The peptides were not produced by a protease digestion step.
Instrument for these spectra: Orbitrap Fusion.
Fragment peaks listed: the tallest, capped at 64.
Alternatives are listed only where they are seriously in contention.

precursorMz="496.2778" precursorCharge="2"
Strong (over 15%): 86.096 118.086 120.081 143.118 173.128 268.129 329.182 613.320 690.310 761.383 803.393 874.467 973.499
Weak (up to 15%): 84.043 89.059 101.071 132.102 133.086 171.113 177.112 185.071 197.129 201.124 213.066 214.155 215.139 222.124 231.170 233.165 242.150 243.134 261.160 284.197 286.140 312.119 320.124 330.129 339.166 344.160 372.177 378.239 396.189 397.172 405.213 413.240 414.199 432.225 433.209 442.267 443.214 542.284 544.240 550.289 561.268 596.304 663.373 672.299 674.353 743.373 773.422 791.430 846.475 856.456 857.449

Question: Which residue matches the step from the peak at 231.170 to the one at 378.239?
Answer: A difference of 147.069 is observed; it matches phenylalanine (F), residue mass 147.068.

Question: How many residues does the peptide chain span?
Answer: The peptide is 9 residues long.

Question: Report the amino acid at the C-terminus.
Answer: Valine (V)

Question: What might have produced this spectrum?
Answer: SLQIGDFLV (prob. 0.99)

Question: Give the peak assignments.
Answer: 86.10 is L/I immonium; 874.47 is b8; 761.38 is b7; 118.09 is y1; 143.12 is internal IG-CO; 173.13 is a2; 120.08 is F immonium; 329.18 is b3; 101.07 is Q immonium; 171.11 is internal IG; 743.37 is b7-H2O; 442.27 is b4; 201.12 is b2; 433.21 is internal IGDF; 231.17 is y2; 856.46 is b8-H2O; 550.29 is y5; 663.37 is y6; 320.12 is internal GDF; 857.45 is b8-NH3; 242.15 is internal LQ; 414.20 is internal QIGD; 596.30 is b6-H2O; 84.04 is Q-NH3 immonium; 791.43 is y7; 261.16 is internal FL; 286.14 is internal IGD; 378.24 is y3; 233.17 is internal FL-CO; 214.16 is internal LQ-CO; 846.48 is a8; 773.42 is y7-H2O

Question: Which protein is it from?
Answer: Histidine--tRNA ligase, cytoplasmic (HARS1, P12081), residues 201 to 209.

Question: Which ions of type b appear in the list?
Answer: b2, b3, b4, b7 and b8.